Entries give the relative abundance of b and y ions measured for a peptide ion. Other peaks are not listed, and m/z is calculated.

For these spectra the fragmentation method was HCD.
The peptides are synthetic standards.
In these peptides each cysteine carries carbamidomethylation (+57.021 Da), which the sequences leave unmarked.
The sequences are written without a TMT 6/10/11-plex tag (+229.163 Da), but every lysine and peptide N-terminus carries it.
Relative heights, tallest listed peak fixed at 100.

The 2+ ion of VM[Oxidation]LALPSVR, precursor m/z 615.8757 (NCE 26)
175.12	86	y1+
274.19	9	y2+
329.24	79	b1+
458.27	27	y4+
476.27	15	b2+
571.36	14	y5+
589.36	14	b3+
642.39	20	y6+
660.40	28	b4+
755.48	24	y7+
773.48	100	b5+
902.51	51	y8+
957.56	14	b7+
1056.63	40	b8+

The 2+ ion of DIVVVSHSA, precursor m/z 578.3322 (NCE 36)
314.15	18	y3+
345.20	12	b1+
401.18	17	y4+
458.28	15	b2+
490.29	19	b7++
533.81	39	b8++
557.35	71	b3+
656.42	100	b4+
755.49	68	b5+
842.52	80	b6+

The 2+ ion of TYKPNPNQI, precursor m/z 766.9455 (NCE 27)
260.16	4	y2+
331.22	8	b1+
471.26	24	y4+
494.28	5	b2+
531.82	25	b5++
580.35	6	b6++
637.37	31	b7++
682.35	21	y6+
701.40	100	b8++
851.54	28	b3+
1039.61	3	y7+
1062.63	21	b5+
1202.67	4	y8+
1273.73	2	b7+

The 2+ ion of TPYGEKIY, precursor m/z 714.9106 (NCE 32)
331.22	47	b1+
549.81	4	y7++
567.83	13	b6++
591.33	4	b3+
624.37	14	b7++
648.36	3	b4+
652.42	14	y3+
777.40	7	b5+
781.47	3	y4+
838.49	16	y5+
1001.55	11	y6+
1098.60	100	y7+

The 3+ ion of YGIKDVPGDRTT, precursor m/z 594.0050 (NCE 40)
120.07	4	y1+
221.11	3	y2+
377.21	26	y3+
393.23	10	b1+
450.26	10	b2+
460.80	5	b4++
518.32	100	b5++
549.26	2	y5+
563.34	6	b3+
567.85	20	b6++
609.34	1	y9++
616.38	1	b7++
644.89	3	b8++
646.32	15	y6+
665.88	1	y10++
694.39	5	y11++
702.40	14	b9++
745.38	26	y7+
860.41	2	y8+
1035.62	1	b5+

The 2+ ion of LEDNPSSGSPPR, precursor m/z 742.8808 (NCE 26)
175.12	3	y1+
272.17	1	y2+
343.25	18	b1+
369.22	15	y3+
456.26	3	y4+
472.30	15	b2+
513.28	3	y5+
587.32	100	b3+
687.34	2	y7+
701.37	18	b4+
784.39	16	y8+
885.45	3	b6+
898.44	75	y9+
1013.46	10	y10+
1029.51	3	b8+
1116.54	21	b9+
1142.51	13	y11+
1310.64	2	b11+

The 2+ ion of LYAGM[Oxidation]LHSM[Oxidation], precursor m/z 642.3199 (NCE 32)
166.05	9	y1+
253.09	27	y2+
343.25	20	b1+
390.14	31	y3+
503.23	5	y4+
506.32	15	b2+
516.28	46	b7++
559.80	45	b8++
577.35	15	b3+
634.38	42	b4+
781.41	87	b5+
894.50	100	b6+
941.39	6	y8+
1031.55	8	b7+

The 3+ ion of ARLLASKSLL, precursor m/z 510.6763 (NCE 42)
132.10	32	y1+
229.16	100	b2++
245.19	29	y2+
285.70	15	b3++
301.21	24	b1+
342.24	20	b4++
377.76	22	b5++
421.28	17	b6++
457.31	37	b2+
570.39	7	b3+
599.91	39	b7++
615.41	7	y9++
643.42	24	b8++
683.48	15	b4+
689.48	44	y4+
754.51	15	b5+
776.51	61	y5+
841.55	41	b6+
847.55	51	y6+
960.63	17	y7+
1073.71	7	y8+

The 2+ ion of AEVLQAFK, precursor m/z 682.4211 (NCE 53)
301.21	35	b1+
376.28	11	y1+
430.25	100	b2+
523.34	5	y2+
529.32	29	b3+
594.38	4	y3+
642.40	10	b4+
770.46	4	b5+

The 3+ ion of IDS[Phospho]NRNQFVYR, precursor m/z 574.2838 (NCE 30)
175.12	49	y1+
338.18	10	y2+
343.25	7	b1+
437.25	11	y3+
448.22	13	b5++
458.28	27	b2+
491.76	12	y7++
505.24	4	b6++
548.79	100	y8++
569.27	14	b7++
584.32	23	y4+
632.29	4	y9++
642.80	5	b8++
692.33	5	b9++
712.38	10	y5+
826.42	15	y6+

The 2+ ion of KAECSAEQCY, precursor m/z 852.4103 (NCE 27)
182.08	3	y1+
342.11	39	y2+
470.17	13	y3+
517.79	6	b5++
553.31	12	b6++
587.43	9	b1+
599.21	2	y4+
617.83	46	b7++
658.47	3	b2+
670.25	2	y5+
681.86	88	b8++
757.28	1	y6+
761.87	100	b9++
787.51	8	b3+
917.31	2	y7+
947.54	3	b4+
1034.57	4	b5+
1105.61	8	b6+
1117.39	2	y9+
1234.65	20	b7+
1362.71	14	b8+

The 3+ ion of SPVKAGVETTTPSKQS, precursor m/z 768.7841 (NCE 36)
234.11	1	y2+
317.20	48	b1+
388.23	19	y5++
435.79	17	b4++
438.75	4	y6++
471.31	17	b5++
499.82	30	b6++
513.32	6	b3+
549.36	34	b7++
591.37	7	y3+
613.88	62	b8++
664.40	33	b9++
678.40	9	y4+
714.93	32	b10++
765.45	40	b11++
775.45	100	y5+
857.49	2	b13++
870.58	3	b4+
876.50	18	y6+
896.51	5	y13++
941.62	3	b5+
977.55	13	y7+
994.58	33	y15++
998.64	2	b6+
1078.59	15	y8+
1097.71	3	b7+
1207.64	10	y9+
1226.75	2	b8+
1363.73	6	y11+
1434.76	3	y12+
1529.89	2	b11+

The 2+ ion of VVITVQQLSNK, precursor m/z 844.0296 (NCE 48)
329.24	100	b1+
376.28	17	y1+
428.31	70	b2+
490.32	7	y2+
541.39	28	b3+
577.35	12	y3+
642.44	22	b4+
690.43	6	y4+
741.51	5	b5+
818.49	2	y5+
869.57	4	b6+
946.55	1	y6+
997.62	1	b7+